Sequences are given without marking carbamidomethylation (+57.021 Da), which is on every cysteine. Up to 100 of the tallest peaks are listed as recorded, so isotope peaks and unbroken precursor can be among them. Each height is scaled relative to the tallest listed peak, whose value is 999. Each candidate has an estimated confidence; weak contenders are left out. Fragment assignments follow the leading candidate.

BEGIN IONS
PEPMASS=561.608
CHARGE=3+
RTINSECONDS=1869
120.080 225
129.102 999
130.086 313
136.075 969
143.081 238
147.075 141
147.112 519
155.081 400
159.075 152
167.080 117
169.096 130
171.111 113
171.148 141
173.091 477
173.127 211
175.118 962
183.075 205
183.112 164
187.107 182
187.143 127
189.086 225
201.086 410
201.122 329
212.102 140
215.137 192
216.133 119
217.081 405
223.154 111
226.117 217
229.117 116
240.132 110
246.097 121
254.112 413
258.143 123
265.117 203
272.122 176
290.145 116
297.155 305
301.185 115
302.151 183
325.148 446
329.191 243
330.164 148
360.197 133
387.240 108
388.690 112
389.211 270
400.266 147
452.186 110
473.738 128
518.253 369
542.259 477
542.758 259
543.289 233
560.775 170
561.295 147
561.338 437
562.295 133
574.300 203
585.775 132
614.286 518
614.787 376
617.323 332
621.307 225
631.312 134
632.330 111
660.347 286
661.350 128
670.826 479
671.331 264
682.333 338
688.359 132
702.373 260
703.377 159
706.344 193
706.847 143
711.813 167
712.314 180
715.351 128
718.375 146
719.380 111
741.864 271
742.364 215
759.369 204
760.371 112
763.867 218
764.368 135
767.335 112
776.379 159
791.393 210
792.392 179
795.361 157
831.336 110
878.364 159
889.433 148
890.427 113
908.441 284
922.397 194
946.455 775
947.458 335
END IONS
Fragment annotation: 175.12 (y(1) +R); 290.15 (y(2) +D); 389.21 (y(3) +V); 518.25 (y(4) +E); 617.32 (y(5) +V); 688.36 (y(6) +A); 889.43 (y(8) +NS); 946.46 (y(9) +G); 542.26 (y(10)²⁺ +H); 585.78 (y(11)²⁺ +S); 614.29 (y(12)²⁺ +G); 670.83 (y(13)²⁺ +L); 706.34 (y(14)²⁺ +A); 741.86 (y(15)²⁺ +A); 201.09 (b(2) +EA); 272.12 (b(3) +A); 183.08 (b(2)-H2O); 254.11 (b(3)-H2O); 325.15 (b(4)-H2O); 388.69 (b(9)-H2O²⁺); 173.09 (a(2)); 240.13 (LGS-H2O internal); 258.14 (LGS internal); 542.76 (y(10)²⁺ 13C); 614.79 (y(12)²⁺ 13C); 671.33 (y(13)²⁺ 13C); 706.85 (y(14)²⁺ 13C); 742.36 (y(15)²⁺ 13C); 947.46 (y(9) 13C)
Candidates:
  EAAALGSHGNSAVEVDR, probability 99%
Elemental formula: C68H111N23O27
Monoisotopic mass: 1681.8020 Da
Share of listed intensity explained: 38%
Species: Sparus aurata
Order not shown by the fragments: E1-A2, N10-S11

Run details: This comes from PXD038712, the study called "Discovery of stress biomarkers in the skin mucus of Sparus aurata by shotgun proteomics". Taxonomy: Sparus aurata. The sample: material: skin mucus; treatment: repeated net-handling. Digest: trypsin. Recorded on Q Exactive.